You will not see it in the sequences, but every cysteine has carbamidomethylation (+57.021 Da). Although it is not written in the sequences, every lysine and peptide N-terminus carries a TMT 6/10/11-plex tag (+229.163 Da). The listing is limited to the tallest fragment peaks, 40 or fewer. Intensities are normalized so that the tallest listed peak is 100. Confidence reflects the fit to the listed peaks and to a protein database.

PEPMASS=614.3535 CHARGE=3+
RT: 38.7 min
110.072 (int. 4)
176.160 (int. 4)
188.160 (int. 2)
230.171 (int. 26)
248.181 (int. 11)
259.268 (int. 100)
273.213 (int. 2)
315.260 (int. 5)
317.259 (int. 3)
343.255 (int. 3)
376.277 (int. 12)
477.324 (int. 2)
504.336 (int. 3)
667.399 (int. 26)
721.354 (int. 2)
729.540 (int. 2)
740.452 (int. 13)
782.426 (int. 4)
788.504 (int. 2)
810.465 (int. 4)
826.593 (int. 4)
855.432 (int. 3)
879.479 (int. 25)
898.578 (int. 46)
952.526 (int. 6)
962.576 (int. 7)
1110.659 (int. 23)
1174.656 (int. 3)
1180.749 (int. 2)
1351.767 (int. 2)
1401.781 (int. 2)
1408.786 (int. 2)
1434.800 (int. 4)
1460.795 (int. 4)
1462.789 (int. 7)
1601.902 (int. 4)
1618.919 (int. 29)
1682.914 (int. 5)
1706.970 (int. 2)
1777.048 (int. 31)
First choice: LM(ox)KDPDYQK
Certainty: 0.99
Other contenders: nothing close
Mods: oxidation on M2; Precursor mass error: +0.7 ppm; Share of listed intensity explained: 43%; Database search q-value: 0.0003; Organism: Bacillus subtilis; Neutral mass: 1840.039 Da; Stretches of unproven order: K3-D4
Fragment assignments: {"cleaved tag": 230.17, "a1": 315.26, "b1": 343.26, "y1": 376.28, "y2": 504.34, "y3": 667.40, "y4": 782.43, "y5": 879.48, "b4-CH4SO": 898.58, "b4": 962.58, "b6-CH4SO": 1110.66, "b6": 1174.66, "y7": 1351.77, "b8-CH4SO": 1401.78, "y8-CH4SO": 1434.80}

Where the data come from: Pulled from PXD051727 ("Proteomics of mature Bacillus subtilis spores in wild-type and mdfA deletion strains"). The sample under study is from Bacillus subtilis PY79. The sample: strain: PY79; material: mature spores; extract: high pH reversed-phase peptide fraction; fraction: 5. Proteins were digested with trypsin. Acquisition was done on Orbitrap Fusion.